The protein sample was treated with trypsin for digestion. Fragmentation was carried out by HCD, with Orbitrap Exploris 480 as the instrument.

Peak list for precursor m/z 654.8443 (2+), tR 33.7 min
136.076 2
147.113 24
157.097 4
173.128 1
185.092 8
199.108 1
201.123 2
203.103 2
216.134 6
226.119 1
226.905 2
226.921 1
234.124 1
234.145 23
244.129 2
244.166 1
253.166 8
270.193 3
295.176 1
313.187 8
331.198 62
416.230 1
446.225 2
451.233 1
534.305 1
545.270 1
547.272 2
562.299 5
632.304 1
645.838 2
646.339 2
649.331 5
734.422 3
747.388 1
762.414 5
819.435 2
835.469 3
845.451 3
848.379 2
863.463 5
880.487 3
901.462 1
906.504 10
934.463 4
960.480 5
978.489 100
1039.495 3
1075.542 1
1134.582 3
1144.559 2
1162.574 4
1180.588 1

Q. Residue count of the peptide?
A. Number of residues: 11.

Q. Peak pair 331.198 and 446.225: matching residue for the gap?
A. The gap comes to 115.027. The residue that fits is aspartate (D), residue mass 115.027.

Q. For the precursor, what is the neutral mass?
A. 1307.674 Da, calculated as (m/z − 1.00728) × 2.

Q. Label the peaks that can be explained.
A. 147.11 -> y1, 234.15 -> y2, 331.20 -> y3, 446.23 -> y4, 547.27 -> y5, 747.39 -> y7, 1039.50 -> y9, 270.19 -> b2, 562.30 -> b4, 649.33 -> b5, 762.41 -> b6, 863.46 -> b7, 978.49 -> b8, 1075.54 -> b9, 1162.57 -> b10, 216.13 -> y2-H2O, 313.19 -> y3-H2O, 253.17 -> b2-NH3, 416.23 -> b3-NH3, 545.27 -> b4-NH3, 632.30 -> b5-NH3, 845.45 -> b7-H2O, 960.48 -> b8-H2O, 1144.56 -> b10-H2O, 534.31 -> a4, 734.42 -> a6, 835.47 -> a7, 1134.58 -> a10, 645.84 -> precursor-H2O++, 157.10 -> PS-CO internal, 173.13 -> SL-CO internal, 185.09 -> PS internal, 201.12 -> SL internal, 136.08 -> imm(Y), 646.34 -> precursor-H2O++ iso1

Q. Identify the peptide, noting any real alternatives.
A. IRYESLTDPSK (confident)

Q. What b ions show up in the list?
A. b2, b4, b5, b6, b7, b8, b9 and b10.